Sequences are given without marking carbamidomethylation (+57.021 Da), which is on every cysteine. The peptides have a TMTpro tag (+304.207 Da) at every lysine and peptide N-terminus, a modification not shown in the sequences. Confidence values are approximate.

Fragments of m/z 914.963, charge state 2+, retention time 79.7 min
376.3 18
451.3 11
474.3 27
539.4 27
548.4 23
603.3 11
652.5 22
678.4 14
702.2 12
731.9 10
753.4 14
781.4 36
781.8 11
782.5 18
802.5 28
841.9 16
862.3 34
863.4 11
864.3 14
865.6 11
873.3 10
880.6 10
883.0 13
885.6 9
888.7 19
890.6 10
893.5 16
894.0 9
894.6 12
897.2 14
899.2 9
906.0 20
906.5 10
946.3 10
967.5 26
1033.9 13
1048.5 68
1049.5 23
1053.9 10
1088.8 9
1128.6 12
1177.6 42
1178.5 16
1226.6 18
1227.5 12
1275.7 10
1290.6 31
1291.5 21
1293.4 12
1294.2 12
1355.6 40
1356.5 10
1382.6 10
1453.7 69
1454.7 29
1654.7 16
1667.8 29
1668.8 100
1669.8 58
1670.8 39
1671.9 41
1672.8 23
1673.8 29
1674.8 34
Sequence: AYLEGECVEWLR
How sure: 99%
PTMs: only the fixed ones
Molecular formula: C76[13C]7H126N18[15N]2O24S
Explained intensity: 46%
Bond coverage: 8 of 11
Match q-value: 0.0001
Taxon: Homo sapiens
Stretches of unproven order: G5-E6, C7-V8, W10-L11
Peak annotations: y3 (474.3), y4 (603.3), y6 (862.3), y8 (1048.5), y9 (1177.6), y10 (1290.6), y11 (1453.7), b1 (376.3), b2 (539.4), b3 (652.5), b4 (781.4), b6 (967.5), b8 (1226.6), b9 (1355.6), b11 (1654.7), a4 (753.4), p-H2O 2+ (906.0), y6 13C (863.4), y8 13C (1049.5), y9 13C (1178.5), b8 13C (1227.5), y10 13C (1291.5), b9 13C (1356.5), y11 13C (1454.7)

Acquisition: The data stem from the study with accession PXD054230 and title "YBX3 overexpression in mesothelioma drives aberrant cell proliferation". The sample originates from Homo sapiens. Conditions of this sample: material: cultured cells; mixed conditions: mesothelioma patient-derived cell lines 7T, 8T, 13T and healthy primary control cells. Enzyme used for proteolysis: trypsin. Instrument and fragmentation method: Orbitrap Fusion Lumos, CID. Expect fragment mass errors of up to 0.5 m/z.